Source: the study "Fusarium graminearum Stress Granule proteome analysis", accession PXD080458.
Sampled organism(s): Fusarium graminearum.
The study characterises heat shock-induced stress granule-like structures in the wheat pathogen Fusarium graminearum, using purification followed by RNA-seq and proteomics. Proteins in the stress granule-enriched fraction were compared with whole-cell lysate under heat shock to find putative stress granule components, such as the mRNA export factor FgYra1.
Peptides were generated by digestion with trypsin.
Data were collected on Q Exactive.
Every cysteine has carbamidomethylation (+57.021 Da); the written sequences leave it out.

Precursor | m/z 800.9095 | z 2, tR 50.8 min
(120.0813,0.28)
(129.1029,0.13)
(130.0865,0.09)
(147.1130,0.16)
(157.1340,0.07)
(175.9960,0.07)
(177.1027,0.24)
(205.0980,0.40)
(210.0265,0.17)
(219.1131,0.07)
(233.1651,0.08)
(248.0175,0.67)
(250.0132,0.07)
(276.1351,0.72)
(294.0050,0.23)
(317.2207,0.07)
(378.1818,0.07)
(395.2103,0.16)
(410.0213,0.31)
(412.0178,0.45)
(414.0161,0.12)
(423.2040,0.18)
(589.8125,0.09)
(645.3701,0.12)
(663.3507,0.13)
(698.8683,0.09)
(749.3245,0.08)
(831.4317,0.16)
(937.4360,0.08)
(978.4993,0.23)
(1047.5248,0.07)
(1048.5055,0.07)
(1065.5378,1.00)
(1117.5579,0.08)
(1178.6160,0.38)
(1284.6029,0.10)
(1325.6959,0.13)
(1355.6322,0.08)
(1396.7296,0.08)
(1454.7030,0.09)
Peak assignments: y1 +K at 147.11, y3 +AV at 317.22, y6 +RGD at 645.37, y8 +AD at 831.43, y9 +F at 978.50, y10 +S at 1065.54, y11 +I at 1178.62, y11^2 at 589.81, y12 +F at 1325.70, y12^2 at 663.35, y13 +A at 1396.73, y13^2 at 698.87, b2 +GF at 205.10, b3 +A at 276.14, b4 +F at 423.20, b12 at 1284.60, b13 +A at 1355.63, b14 +V at 1454.70, y1-H2O at 129.10, y1-NH3 at 130.09, y10-H2O at 1047.52, y10-NH3 at 1048.51, a2 at 177.10, a4 at 395.21, internal FA at 219.11, F immonium at 120.08
Putative peptide: GFAFISFADRGDAVK
Estimated confidence: 99%
PTMs: none
Chemical formula: C74H109N19O21
Theoretical neutral mass: 1599.8045 Da
Error: -0.1 ppm
Explained intensity: 68%
Cleavages seen: 10 of 14
Taxon: Gibberella zeae
Observed mass: 1599.804 Da
Residues the ladder does not order: G1-F2, A8-D9, R10-D12